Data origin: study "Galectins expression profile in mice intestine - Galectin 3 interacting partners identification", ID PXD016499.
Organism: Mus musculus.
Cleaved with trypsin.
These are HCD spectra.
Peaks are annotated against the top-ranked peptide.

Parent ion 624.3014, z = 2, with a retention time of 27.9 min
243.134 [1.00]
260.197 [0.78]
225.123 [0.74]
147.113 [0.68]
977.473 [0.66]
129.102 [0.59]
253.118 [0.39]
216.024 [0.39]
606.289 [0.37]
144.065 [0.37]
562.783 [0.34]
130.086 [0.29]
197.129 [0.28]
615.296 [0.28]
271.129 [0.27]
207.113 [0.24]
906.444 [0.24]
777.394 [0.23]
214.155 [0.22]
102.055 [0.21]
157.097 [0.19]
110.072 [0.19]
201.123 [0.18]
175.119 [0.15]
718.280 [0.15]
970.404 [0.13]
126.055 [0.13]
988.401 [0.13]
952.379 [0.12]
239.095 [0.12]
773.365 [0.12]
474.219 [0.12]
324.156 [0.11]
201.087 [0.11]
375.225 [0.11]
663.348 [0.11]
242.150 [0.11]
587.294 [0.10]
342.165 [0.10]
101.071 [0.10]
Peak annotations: imm E 102.055, y1-H2O+ 129.102, y1-NH3+ 130.086, a1+ 144.065, y1+ 147.113, int AE 201.087, a2+ 243.134, b2-H2O+ 253.118, y2+ 260.197, b2+ 271.129, b3-H2O+ 324.156, b3+ 342.165, y3+ 375.225, prec-H2O++ 615.296, y5+ 663.348, y6+ 777.394, y7+ 906.444, b8-H2O+ 970.404, y8+ 977.473, b8+ 988.401
Proposed peptide: (ac)-EVAENC(cam)KDIK
Assignment confidence: 0.35
Could also be: none